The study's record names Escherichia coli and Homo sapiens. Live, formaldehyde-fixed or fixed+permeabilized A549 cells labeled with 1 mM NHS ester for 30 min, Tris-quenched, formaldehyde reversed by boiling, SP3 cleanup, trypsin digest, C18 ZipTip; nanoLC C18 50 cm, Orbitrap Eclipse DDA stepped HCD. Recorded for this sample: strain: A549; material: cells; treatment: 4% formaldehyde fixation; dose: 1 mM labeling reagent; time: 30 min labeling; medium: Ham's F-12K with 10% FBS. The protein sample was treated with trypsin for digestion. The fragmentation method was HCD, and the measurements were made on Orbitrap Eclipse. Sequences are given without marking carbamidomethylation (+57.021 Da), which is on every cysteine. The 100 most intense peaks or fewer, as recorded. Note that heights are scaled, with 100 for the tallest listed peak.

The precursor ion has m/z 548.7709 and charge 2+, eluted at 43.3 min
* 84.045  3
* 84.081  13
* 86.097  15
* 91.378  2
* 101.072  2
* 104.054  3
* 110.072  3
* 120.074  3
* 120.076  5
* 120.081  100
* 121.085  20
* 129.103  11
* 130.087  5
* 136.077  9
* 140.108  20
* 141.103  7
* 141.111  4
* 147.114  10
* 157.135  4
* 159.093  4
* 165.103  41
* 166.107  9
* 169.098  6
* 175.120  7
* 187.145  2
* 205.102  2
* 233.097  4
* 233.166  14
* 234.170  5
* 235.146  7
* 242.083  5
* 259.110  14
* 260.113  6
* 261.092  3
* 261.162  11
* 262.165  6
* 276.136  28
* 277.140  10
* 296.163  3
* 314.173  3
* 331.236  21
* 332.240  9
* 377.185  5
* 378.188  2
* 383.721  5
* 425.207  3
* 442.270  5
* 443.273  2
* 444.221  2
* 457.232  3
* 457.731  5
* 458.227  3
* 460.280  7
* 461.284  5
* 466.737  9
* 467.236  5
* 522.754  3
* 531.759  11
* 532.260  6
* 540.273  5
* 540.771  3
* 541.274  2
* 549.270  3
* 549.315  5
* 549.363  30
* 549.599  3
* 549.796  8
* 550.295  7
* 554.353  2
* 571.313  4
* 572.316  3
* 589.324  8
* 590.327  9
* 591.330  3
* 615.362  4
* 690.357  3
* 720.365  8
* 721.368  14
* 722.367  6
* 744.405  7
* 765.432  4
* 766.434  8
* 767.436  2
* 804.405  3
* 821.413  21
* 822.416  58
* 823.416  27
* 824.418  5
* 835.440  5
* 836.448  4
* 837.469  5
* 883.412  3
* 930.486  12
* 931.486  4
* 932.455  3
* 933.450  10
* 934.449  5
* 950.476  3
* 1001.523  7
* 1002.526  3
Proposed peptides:
  FQTMEEK(prop)K: strong, 90%
Modified residues: propionylation on K7; Formula: C48H77N11O16S; Precursor error: +0.2 ppm; Matched intensity: 37%; Bonds covered: 6 of 7; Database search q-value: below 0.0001; Source protein: Large ribosomal subunit protein uL3 (RPL3, P39023); Position in protein: 379-386; Precursor neutral mass: 1095.527 Da
Matched peaks: 84.045 imm(E-H2O); 84.081 imm(K-NH3); 101.072 imm(Q); 104.054 imm(M); 120.081 imm(F); 121.085 imm(F) M+1; 129.103 y1-H2O; 130.087 y1-NH3; 147.114 y1; 259.110 b2-NH3; 260.113 b2-NH3 M+1; 276.136 b2; 277.140 b2 M+1; 331.236 y2; 332.240 y2 M+1; 377.185 b3; 378.188 b3 M+1; 442.270 y3-H2O; 443.273 y3-H2O M+1; 460.280 y3; 571.313 y4-H2O; 589.324 y4; 720.365 y5; 821.413 y6; 932.455 y7-NH3